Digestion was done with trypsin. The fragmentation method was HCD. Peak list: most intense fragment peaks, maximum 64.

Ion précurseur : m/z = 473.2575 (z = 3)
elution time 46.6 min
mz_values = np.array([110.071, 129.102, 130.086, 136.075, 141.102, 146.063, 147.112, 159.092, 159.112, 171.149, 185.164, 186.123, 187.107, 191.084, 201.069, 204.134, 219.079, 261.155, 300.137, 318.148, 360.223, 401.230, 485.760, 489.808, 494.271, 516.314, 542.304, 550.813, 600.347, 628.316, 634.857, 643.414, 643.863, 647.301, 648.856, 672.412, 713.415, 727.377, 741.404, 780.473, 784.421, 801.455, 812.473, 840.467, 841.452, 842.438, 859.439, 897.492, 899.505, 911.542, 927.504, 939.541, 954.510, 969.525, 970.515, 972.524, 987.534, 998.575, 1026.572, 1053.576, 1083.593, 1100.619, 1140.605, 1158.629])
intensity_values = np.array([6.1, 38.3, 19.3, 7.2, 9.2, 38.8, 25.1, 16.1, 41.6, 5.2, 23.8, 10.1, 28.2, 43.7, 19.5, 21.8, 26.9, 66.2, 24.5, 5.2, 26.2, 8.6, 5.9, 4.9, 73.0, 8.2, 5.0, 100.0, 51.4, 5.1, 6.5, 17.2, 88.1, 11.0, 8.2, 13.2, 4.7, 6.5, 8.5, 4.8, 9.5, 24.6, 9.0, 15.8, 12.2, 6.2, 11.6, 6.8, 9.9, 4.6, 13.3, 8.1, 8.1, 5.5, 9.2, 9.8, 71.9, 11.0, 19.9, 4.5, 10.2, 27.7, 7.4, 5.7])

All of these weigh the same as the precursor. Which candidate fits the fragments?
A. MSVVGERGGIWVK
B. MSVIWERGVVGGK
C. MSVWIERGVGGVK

Option B.

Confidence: near certain
Ion assignments: 129.10 = y1-H2O, 130.09 = y1-NH3, 147.11 = y1, 159.09 = imm W, 186.12 = y2-H2O, 187.11 = y2-NH3, 191.08 = a2, 201.07 = b2-H2O, 204.13 = y2, 219.08 = b2, 261.16 = y3, 300.14 = b3-H2O, 318.15 = b3, 360.22 = y4, 401.23 = y8++, 485.76 = y9-NH3++, 494.27 = y9++, 516.31 = y6, 542.30 = y10-NH3++, 550.81 = y10++, 600.35 = y11++, 634.86 = y12-H2O++, 643.86 = y12++, 672.41 = y7, 801.46 = y8, 969.53 = y9-H2O, 970.52 = y9-NH3, 987.53 = y9, 1083.59 = y10-NH3, 1100.62 = y10